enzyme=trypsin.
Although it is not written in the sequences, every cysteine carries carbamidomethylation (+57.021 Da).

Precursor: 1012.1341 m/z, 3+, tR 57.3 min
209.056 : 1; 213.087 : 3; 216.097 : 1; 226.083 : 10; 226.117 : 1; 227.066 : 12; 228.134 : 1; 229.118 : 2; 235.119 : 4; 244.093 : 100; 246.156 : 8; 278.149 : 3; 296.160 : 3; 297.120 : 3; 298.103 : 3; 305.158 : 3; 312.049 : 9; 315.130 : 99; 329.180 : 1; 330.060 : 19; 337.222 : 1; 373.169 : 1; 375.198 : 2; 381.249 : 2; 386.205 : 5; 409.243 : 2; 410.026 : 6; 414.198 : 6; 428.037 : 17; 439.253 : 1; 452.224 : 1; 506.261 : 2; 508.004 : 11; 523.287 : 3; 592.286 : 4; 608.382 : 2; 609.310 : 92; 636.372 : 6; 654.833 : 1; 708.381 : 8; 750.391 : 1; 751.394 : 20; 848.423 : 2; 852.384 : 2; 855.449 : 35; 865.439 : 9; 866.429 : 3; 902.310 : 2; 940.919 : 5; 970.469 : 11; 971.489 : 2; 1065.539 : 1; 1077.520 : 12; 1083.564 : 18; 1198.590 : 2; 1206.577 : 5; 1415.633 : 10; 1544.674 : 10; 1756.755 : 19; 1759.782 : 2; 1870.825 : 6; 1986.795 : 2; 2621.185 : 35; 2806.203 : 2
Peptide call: DQAVPPTINLDNPDEGCDLDFVPHEAR
Confidence in the match: very strong
Alternatives: n/a
Chemical formula: C129H196N36O47S | Explained intensity: 79% | Backbone bonds with an ion: 15 of 26 | Precursor neutral mass: 3033.380 Da | Stretches of unproven order: D1-Q2, P5-D11, P13-D14, G16-C17, P23-H24, A26-R27
Fragment assignments: y_2 246.156, y_3 375.198, y_5 609.310, y_5²⁺ 305.158, y_6 708.381, y_7 855.449, y_8 970.469, y_9 1083.564, y_10 1198.590, y_12 1415.633, y_13 1544.674, y_15 1756.755, y_16 1870.825, y_23 2621.185, b_2 244.093, b_3 315.130, b_4 414.198, y_5-NH3 592.286, y_9-H2O 1065.539, b_2-H2O 226.083, b_2-NH3 227.066, b_3-H2O 297.120, b_3-NH3 298.103, a_2 216.097, a_4 386.205, int PD 213.087, int IN 228.134, int LD 229.118, int PH 235.119, int PPT-H2O 278.149, int PPT 296.160, int TIN 329.180, int PPTI 409.243, int PPTIN 523.287, int PPTINL 636.372